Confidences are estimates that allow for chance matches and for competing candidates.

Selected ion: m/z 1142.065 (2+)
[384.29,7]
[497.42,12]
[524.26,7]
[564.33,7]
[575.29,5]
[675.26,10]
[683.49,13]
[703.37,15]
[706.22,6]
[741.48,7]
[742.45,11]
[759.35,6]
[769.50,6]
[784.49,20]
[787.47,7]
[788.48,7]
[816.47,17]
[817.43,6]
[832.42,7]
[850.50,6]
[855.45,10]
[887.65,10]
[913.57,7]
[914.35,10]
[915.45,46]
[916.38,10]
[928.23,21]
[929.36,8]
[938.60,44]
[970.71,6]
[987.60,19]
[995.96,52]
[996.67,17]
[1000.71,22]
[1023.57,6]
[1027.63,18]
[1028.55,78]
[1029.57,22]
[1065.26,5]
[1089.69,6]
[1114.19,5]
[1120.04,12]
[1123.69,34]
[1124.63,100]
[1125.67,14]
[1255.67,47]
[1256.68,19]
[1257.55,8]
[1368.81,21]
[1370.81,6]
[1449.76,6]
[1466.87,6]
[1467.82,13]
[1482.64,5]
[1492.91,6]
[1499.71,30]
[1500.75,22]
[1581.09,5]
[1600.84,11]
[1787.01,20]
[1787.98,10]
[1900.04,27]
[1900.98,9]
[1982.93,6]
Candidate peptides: {"YEDR(+10.01)EIVINNNETGEITQK(+8.01)": 0.99}
Chemical formula: C83[13C]12H153N21[15N]6O37 | Theoretical neutral mass: 2282.1145 Da | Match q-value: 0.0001 | Protein's organism: Staphylococcus aureus
Identified fragments:
- 384.29: y3
- 497.42: y4
- 683.49: y6
- 784.49: y7
- 913.57: y8
- 1027.63: y9
- 1255.67: y11
- 1368.81: y12
- 1467.82: y13
- 1581.09: y14
- 855.45: y15(2+)
- 938.60: y16(2+)
- 995.96: y17(2+)
- 703.37: b5
- 816.47: b6
- 915.45: b7
- 1028.55: b8
- 1370.81: b11
- 1499.71: b12
- 1600.84: b13
- 1787.01: b15
- 1900.04: b16
- 1065.26: b18(2+)
- 1449.76: y13-18
- 1482.64: b12-17
- 1982.93: b17-18
- 887.65: a7
- 1124.63: b9-18 or y10-17
- 817.43: b6 M+1
- 916.38: b7 M+1
- 1029.57: b8 M+1
- 1500.75: b12 M+1
- 1787.98: b15 M+1
- 1900.98: b16 M+1

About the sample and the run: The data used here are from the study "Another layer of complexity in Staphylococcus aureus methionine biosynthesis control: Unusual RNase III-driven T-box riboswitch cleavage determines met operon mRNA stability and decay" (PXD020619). Species: Staphylococcus aureus subsp. aureus str. Newman. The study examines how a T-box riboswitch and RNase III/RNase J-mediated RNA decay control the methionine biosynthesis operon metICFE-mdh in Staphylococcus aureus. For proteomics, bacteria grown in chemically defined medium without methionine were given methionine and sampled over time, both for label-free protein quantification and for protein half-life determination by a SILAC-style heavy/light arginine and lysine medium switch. The sample: strain: Newman; material: cells; medium: chemically defined medium without methionine; treatment: methionine addition after methionine deprivation; dose: 10 mM methionine. Digestion protease: trypsin. Fragment masses are of low resolution, good to about 0.5 m/z.